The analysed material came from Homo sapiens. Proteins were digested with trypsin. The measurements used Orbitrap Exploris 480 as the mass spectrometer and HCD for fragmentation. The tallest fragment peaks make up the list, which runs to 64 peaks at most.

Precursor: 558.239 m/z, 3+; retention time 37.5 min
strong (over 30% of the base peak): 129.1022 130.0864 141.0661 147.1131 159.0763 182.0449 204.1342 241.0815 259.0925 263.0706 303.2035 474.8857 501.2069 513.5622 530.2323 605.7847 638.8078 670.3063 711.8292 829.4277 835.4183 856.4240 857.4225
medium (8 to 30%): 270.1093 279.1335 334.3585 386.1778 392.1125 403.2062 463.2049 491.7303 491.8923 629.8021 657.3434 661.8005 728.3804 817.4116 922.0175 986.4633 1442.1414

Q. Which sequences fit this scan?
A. ADM(ox)EDLM(ox)SSKDDVGK [very strong, 99%]

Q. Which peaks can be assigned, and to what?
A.
129.1022 y1-H2O
204.1342 y2
670.3063 y12^2+
303.2035 y3
147.1131 y1
159.0763 a2
130.0864 y1-NH3
835.4183 y8
605.7847 y11^2+
270.1093 b3-CH4SO
392.1125 DM(ox)E internal
491.7303 y9^2+
661.8005 y12-NH3^2+
817.4116 y8-H2O

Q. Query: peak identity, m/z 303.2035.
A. The peak at m/z 303.2035 is the ion y3, which here means the last 3 residues (VGK), charge 1+.

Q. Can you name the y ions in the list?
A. y1, y2, y3, y8, y9, y11 and y12.

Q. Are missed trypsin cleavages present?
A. 1, located after K10.